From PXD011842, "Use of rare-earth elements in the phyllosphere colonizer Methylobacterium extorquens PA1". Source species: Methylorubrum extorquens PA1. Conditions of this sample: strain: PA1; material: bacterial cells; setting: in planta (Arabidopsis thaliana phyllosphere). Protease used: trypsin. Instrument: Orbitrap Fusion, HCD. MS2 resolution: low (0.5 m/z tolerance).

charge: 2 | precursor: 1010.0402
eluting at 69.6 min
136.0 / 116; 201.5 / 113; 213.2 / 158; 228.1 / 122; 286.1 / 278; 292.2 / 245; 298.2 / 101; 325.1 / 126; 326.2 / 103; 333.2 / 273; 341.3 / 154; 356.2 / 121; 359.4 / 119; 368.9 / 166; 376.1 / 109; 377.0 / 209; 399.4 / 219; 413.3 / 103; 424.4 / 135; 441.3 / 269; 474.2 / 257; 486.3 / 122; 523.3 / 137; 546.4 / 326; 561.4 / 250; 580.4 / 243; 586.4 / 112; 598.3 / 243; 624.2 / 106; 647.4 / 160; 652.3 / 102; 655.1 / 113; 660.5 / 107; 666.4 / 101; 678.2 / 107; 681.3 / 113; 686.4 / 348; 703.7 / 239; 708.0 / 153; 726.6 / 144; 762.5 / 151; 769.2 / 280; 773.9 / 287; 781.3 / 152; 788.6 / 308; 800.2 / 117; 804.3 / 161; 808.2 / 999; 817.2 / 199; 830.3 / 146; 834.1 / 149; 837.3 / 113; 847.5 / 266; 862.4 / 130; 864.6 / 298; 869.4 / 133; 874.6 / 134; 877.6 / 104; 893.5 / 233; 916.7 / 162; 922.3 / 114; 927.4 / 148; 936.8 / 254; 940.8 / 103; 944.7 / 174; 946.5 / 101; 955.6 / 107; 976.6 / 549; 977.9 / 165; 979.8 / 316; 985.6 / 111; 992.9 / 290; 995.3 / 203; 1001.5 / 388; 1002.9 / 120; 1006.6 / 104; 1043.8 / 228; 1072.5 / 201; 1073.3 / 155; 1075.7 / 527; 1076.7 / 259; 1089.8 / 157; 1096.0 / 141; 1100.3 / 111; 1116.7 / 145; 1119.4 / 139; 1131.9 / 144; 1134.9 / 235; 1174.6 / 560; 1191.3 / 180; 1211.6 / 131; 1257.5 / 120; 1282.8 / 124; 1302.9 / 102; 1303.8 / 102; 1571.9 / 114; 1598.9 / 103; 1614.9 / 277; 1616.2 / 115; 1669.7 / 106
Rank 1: FSGLPTNKVVGMAGVLDSAR [99%]
Theoretical neutral mass: 2018.0619 Da
Matched intensity: 31%
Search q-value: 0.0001
Precursor neutral mass: 2018.066 Da
Order not shown by the fragments: S2-G3, P5-K8, G11-M12, A13-G14, S18-R20
Marked peaks: b3 at 292.2, y3 at 333.2, y5 at 561.4, y6 at 660.5, y8 at 788.6, y16++ at 808.2, y17++ at 864.6, y19++ at 936.8, b9 at 944.7, y10 at 976.6, parent-H2O++ at 1001.5, b10 at 1043.8, y11 at 1075.7, y11 isotope at 1076.7, y12 at 1174.6, y13 or b13 at 1302.9, b16 at 1571.9, y16 at 1614.9